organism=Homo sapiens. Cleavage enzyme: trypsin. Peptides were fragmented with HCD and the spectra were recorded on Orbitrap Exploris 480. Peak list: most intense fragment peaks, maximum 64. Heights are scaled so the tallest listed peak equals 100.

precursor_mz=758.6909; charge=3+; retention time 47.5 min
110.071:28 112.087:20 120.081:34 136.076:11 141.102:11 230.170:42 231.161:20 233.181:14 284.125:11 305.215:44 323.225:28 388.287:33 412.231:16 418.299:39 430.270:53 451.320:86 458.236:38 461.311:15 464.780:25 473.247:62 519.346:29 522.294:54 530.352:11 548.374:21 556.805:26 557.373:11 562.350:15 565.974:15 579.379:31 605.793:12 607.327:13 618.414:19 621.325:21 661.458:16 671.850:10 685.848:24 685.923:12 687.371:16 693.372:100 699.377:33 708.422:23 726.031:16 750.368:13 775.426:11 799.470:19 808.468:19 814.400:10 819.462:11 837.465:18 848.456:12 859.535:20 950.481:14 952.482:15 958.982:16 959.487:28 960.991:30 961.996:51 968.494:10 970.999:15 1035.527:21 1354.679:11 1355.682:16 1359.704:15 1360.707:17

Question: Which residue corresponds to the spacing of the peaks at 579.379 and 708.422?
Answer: Delta = 129.043; match: glutamate (E) (residue mass 129.043).

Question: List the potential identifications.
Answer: {"(+304.21)-RLLGDS(+79.97)DS(+79.97)EEEQK(+304.21)": "high, 99%"}

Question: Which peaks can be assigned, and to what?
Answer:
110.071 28 unknown
112.087 20 immonium R-NH3
120.081 34 unknown
136.076 11 unknown
141.102 11 unknown
230.170 42 unknown
231.161 20 b1 2+
233.181 14 unknown
284.125 11 unknown
305.215 44 intact tag
323.225 28 unknown
388.287 33 unknown
412.231 16 unknown
418.299 39 unknown
430.270 53 b5 2+
451.320 86 y1
458.236 38 unknown
461.311 15 b1
464.780 25 b6-H3PO4 2+
473.247 62 unknown
519.346 29 unknown
522.294 54 b7-H3PO4 2+
530.352 11 unknown
548.374 21 unknown
556.805 26 unknown
557.373 11 b2-NH3
562.350 15 y2-NH3
565.974 15 unknown
579.379 31 y2
605.793 12 b8-H3PO4 2+
607.327 13 unknown
618.414 19 unknown
621.325 21 unknown
661.458 16 unknown
671.850 10 unknown
685.848 24 unknown
685.923 12 unknown
687.371 16 unknown
693.372 100 unknown
699.377 33 unknown
708.422 23 y3
726.031 16 prec-H3PO4 3+
750.368 13 unknown
775.426 11 unknown
799.470 19 unknown
808.468 19 unknown
814.400 10 unknown
819.462 11 y4-H2O
837.465 18 y4
848.456 12 unknown
859.535 20 b5
950.481 14 unknown
952.482 15 unknown
958.982 16 unknown
959.487 28 unknown
960.991 30 unknown
961.996 51 unknown
968.494 10 unknown
970.999 15 unknown
1035.527 21 y6-H3PO4
1354.679 11 unknown
1355.682 16 unknown
1359.704 15 unknown
1360.707 17 unknown

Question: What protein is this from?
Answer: HIRA-interacting protein 3 (HIRIP3, Q9BW71), residues 284 to 296.

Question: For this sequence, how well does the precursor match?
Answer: The theoretical m/z is 758.6898, which gives an error of +1.5 ppm.

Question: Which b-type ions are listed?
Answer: b1 and b5.